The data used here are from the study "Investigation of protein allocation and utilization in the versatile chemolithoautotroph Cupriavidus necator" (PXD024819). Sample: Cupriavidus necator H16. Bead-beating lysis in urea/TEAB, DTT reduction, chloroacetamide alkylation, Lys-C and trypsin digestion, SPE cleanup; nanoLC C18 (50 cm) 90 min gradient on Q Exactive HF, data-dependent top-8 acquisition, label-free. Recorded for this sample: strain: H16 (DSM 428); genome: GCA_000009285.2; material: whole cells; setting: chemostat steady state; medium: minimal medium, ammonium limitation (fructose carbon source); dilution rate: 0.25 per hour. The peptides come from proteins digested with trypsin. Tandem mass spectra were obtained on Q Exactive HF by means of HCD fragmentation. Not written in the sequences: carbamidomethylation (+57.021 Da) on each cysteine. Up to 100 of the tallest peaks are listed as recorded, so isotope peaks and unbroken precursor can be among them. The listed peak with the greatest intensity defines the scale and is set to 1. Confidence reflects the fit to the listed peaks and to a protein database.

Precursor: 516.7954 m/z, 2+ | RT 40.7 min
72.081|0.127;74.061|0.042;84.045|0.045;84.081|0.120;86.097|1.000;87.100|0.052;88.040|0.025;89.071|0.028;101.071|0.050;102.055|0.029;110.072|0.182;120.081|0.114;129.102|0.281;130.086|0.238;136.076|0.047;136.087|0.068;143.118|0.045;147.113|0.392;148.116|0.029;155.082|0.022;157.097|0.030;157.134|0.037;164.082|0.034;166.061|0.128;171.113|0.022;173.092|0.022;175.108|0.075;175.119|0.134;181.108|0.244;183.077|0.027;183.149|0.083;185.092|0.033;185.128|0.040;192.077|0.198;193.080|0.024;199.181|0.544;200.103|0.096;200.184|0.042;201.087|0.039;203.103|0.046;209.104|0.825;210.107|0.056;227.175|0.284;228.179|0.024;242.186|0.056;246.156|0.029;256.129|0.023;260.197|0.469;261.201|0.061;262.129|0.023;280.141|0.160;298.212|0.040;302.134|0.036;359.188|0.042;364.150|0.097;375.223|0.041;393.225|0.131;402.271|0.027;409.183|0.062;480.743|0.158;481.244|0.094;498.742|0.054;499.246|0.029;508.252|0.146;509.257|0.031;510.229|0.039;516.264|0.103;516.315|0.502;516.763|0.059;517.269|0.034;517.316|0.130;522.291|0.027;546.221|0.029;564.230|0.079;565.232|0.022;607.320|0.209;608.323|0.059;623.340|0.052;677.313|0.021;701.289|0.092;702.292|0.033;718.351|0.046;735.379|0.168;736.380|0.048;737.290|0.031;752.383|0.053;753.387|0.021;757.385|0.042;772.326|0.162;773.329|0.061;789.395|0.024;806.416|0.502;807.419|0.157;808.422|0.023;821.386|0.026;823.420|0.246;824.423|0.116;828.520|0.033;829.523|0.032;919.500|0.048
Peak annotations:
imm(V)	72.081
imm(Q-NH3)	84.045
imm(L/I)	86.097
imm(L/I) M+1	87.100
imm(D)	88.040
imm(Q)	101.071
imm(F)	120.081
y1	175.119
a2	199.181
a2 M+1	200.184
b2	227.175
b2 M+1	228.179
y2	246.156
b3	298.212
y6-H2O^2	359.188
y3	393.225
y4	508.252
y4 M+1	509.257
y5	607.320
y5 M+1	608.323
b6-NH3	623.340
y6-NH3	718.351
y6	735.379
y6 M+1	736.380
y7-NH3	789.395
y7	806.416
y7 M+1	807.419
y7 M+2	808.422
y8	919.500
Shortlist:
  LLAQVDFAR (confident, 99%)
Mass error: -0.1 ppm | Bonds covered: 8 of 8 | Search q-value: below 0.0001 | Protein: Muramoyltetrapeptide carboxypeptidase (mccF, Q0KAE8) | Position in protein: 90-98 | Stretches of unproven order: none